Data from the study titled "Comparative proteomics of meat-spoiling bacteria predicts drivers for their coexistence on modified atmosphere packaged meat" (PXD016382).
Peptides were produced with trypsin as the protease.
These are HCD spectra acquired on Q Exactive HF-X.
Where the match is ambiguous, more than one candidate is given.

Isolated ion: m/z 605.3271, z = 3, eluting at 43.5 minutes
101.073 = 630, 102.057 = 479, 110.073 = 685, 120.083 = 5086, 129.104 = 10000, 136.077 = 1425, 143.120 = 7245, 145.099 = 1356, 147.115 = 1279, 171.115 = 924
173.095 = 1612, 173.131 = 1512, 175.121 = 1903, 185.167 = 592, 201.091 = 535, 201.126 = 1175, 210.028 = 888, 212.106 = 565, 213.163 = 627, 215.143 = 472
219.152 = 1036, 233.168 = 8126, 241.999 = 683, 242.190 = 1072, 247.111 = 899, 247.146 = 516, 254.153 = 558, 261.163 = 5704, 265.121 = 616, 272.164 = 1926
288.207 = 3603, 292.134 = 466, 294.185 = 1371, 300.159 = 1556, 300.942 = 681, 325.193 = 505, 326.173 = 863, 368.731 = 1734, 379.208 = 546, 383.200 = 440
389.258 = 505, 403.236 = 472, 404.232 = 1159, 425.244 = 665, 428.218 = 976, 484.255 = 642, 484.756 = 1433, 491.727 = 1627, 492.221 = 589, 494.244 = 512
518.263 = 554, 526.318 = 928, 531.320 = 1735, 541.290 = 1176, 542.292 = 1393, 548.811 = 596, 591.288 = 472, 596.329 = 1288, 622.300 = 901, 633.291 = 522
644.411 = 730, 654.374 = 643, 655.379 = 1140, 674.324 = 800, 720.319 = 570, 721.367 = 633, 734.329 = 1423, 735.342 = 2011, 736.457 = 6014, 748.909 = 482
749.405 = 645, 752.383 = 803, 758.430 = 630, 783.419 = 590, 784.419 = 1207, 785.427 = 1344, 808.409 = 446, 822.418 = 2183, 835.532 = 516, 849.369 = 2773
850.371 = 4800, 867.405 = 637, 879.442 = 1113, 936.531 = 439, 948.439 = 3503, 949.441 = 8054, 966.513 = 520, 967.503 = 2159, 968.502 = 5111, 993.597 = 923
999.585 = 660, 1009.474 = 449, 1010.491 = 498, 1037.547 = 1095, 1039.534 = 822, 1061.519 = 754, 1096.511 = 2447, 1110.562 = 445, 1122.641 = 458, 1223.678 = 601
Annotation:
m/z 175.121: y(1) +R
m/z 288.207: y(2) +L
m/z 389.258: y(3) +T
m/z 526.318: y(4) +H
m/z 736.457: y(6) +PL
m/z 368.731: y(6)++
m/z 835.532: y(7) +V
m/z 993.597: y(9) +GT
m/z 1122.641: y(10) +E
m/z 1223.678: y(11) +T
m/z 171.115: b(1) +[+57.0215]-I
m/z 300.159: b(2) +E
m/z 428.218: b(3) +Q
m/z 591.288: b(4) +Y
m/z 748.909: y(13)-H2O++
m/z 749.405: y(13)-NH3++
m/z 674.324: b(5)-H2O
m/z 143.120: a(1)
m/z 272.164: a(2)
m/z 101.073: imm Q
m/z 102.057: imm E
m/z 110.073: imm H
m/z 136.077: imm Y
Peptide call: [+57.0215]-IEQYTEGTVPLHTLR, probability 0.90
Modifications: carbamidomethylation on the N-terminus | Formula: C80H128N22O26 | Calculated mass: 1812.9370 Da | Share of listed intensity explained: 23% | Cleavages seen: 12 of 14 | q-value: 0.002 | Source protein: Small ribosomal subunit protein uS3 (rpsC, A0AB35G0I9) | Organism: Leuconostoc gelidum